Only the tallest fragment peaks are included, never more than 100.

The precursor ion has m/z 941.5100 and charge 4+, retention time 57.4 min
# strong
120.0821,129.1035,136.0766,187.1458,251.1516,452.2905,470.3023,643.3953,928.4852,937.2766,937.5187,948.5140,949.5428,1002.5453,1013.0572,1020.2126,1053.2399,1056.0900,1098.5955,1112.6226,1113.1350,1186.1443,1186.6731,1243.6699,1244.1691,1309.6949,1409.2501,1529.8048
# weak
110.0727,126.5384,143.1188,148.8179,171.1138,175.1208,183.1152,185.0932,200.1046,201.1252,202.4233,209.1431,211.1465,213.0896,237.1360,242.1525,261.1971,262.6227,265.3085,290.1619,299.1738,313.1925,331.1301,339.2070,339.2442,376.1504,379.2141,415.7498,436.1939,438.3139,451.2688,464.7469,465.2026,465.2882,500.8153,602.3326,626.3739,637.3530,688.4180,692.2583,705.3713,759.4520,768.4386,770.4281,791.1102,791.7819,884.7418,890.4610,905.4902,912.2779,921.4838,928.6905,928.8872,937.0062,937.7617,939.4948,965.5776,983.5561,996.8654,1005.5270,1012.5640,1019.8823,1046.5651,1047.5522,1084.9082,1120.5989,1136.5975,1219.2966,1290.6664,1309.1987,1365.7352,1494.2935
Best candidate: EVKIHVAAVAQMDFISKNFVYRTLPFDQLVQR, probability 90%
PTMs: none
Precursor mass error: +0.8 ppm
Explained intensity: 53%
Source protein: tRNA wybutosine-synthesizing protein 5 (TYW5, A2RUC4)
Position in protein: 57-88
Organism: Homo sapiens
Observed mass: 3762.011 Da
Assigned peaks: 110.0727 [imm H], 120.0821 [imm F], 136.0766 [imm Y], 175.1208 [y1], 201.1252 [a2], 242.1525 [int VAA], 299.1738 [int VAQ], 313.1925 [int AAVA], 339.2070 [b3-H2O], 379.2141 [int HVAA], 415.7498 [b8-H2O++], 452.2905 [b4-H2O], 465.2882 [b9-H2O++], 470.3023 [b4], 626.3739 [y5-NH3], 643.3953 [y5], 688.4180 [b6-H2O], 759.4520 [b7-H2O], 768.4386 [y12++], 791.1102 [y19+++], 905.4902 [y7], 937.0062 [precursor-H2O++++], 937.2766 [precursor-NH3++++], 939.4948 [y23+++], 948.5140 [y15++], 1002.5453 [y8], 1012.5640 [y16++], 1013.0572 [y16++ iso1], 1019.8823 [y26+++], 1020.2126 [y26+++ iso1], 1047.5522 [y17-NH3++], 1056.0900 [y17++], 1098.5955 [y28+++], 1112.6226 [y18++], 1186.1443 [y19++], 1243.6699 [y20++], 1244.1691 [y20++ iso1], 1309.1987 [y21++], 1309.6949 [y21++ iso1], 1494.2935 [b26-H2O++]

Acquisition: Source organism: Homo sapiens. Proteolysis: trypsin. Fragmentation method: HCD.